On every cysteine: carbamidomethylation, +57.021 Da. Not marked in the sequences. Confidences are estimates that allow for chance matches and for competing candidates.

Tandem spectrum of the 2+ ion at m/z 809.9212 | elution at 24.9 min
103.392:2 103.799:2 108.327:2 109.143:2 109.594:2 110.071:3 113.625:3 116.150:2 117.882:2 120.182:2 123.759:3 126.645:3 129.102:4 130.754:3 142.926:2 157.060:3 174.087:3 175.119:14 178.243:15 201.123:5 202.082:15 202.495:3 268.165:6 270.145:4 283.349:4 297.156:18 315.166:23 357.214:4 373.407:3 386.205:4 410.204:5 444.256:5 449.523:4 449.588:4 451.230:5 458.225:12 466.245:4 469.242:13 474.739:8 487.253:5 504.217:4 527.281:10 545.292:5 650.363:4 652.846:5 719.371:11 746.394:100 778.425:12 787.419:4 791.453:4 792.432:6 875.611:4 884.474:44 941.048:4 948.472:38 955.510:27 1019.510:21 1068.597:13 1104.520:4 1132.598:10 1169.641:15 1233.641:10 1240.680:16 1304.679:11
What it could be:
#1 NSIATIAPHYTM[Oxidation]KR: high, 99%
PTMs: oxidation on M12
Calculated mass: 1617.8297 Da
Error: -1.2 ppm
Explained intensity: 54%
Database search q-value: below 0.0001
Neutral mass: 1617.828 Da
Stretches of unproven order: N1-S2, P8-K13
Annotated peaks: 175.12 is y_1, 948.47 is y_7, 474.74 is y_7 2+, 1019.51 is y_8, 1132.60 is y_9, 1233.64 is y_10, 1304.68 is y_11, 652.85 is y_11 2+, 202.08 is b_2, 315.17 is b_3, 386.21 is b_4, 487.25 is b_5, 650.36 is y_5-CH4SO, 787.42 is y_6-CH4SO, 884.47 is y_7-CH4SO, 955.51 is y_8-CH4SO, 1068.60 is y_9-CH4SO, 1169.64 is y_10-CH4SO, 1240.68 is y_11-CH4SO, 297.16 is b_3-H2O, 469.24 is b_5-H2O, 174.09 is a_2, 357.21 is internal-ATIA, 110.07 is Imm-H

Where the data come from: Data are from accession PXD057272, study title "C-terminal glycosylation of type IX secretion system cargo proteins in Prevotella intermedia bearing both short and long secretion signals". The sample was taken from Prevotella intermedia ATCC 25611 = DSM 20706. Digestion enzyme: trypsin. Measured on Orbitrap Fusion Lumos.